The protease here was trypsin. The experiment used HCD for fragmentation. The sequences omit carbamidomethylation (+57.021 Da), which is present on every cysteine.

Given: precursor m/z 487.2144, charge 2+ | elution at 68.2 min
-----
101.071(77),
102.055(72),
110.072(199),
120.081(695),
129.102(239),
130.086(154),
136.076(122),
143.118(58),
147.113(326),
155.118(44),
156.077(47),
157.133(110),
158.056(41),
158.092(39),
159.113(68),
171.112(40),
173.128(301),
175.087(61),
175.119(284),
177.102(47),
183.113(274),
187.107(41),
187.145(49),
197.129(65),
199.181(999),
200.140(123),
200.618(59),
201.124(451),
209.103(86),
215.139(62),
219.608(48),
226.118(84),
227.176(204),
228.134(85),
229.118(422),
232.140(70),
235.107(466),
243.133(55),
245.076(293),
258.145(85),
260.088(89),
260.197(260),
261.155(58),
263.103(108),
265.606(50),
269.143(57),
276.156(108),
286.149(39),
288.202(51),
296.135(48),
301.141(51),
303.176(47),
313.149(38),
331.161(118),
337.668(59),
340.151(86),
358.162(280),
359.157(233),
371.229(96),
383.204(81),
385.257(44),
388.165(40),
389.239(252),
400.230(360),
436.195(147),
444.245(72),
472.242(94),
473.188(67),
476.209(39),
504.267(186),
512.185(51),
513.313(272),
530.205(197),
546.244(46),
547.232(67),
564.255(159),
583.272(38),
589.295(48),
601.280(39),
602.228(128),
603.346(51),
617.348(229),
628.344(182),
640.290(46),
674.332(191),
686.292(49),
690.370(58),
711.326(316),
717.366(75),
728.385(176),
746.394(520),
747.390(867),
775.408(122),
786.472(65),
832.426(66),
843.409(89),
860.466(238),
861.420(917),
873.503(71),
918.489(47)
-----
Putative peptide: DFFQTCR (prob. 90%)
Calculated mass: 972.4124 Da | Precursor error: +1.9 ppm | Matched intensity: 15% | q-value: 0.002 | Measured neutral mass: 972.414 Da
Peak labels:
| m/z | ion |
|---|---|
| 120.081 | imm F |
| 235.107 | a2 |
| 711.326 | y5 |
| 175.119 | y1 |
| 564.255 | y4 |
| 436.195 | y3 |
| 263.103 | b2 |
| 101.071 | imm Q |
| 547.232 | y4-NH3 |
| 546.244 | y4-H2O |
| 158.092 | y1-NH3 |